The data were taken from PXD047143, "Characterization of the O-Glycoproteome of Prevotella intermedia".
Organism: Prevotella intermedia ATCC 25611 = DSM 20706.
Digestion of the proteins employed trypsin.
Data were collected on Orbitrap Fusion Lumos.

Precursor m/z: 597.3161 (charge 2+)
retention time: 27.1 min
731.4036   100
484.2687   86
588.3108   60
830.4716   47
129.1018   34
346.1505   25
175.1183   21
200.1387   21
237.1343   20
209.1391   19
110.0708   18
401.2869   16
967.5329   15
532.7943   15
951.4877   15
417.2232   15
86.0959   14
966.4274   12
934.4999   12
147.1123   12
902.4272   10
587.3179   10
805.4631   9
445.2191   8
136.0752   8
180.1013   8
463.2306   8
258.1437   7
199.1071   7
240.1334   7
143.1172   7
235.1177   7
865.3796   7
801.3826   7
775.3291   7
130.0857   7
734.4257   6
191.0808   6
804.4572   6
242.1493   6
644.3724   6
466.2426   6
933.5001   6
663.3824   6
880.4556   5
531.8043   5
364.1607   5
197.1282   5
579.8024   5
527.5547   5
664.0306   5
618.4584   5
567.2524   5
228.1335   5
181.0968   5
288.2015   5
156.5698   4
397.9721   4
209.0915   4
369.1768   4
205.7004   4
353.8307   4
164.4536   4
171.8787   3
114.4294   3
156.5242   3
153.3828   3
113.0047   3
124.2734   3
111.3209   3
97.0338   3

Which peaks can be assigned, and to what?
{"175.1183": "y1 +R", "288.2015": "y2 +I", "401.2869": "y3 +I", "644.3724": "y5 +QD", "731.4036": "y6 +S", "830.4716": "y7 +V", "967.5329": "y8 +H", "484.2687": "y8²⁺", "532.7943": "y9²⁺ +P", "364.1607": "b3 +EPH", "463.2306": "b4 +V", "209.0915": "b2-H2O", "346.1505": "b3-H2O", "445.2191": "b4-H2O", "775.3291": "b7-H2O", "199.1071": "a2", "588.3108": "p-H2O²⁺", "209.1391": "internal HV-CO", "235.1177": "internal PH", "237.1343": "internal HV", "86.0959": "L/I immonium", "110.0708": "H immonium"}

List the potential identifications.
EPHVSQDIIR
Match confidence: 0.99
Close rivals: none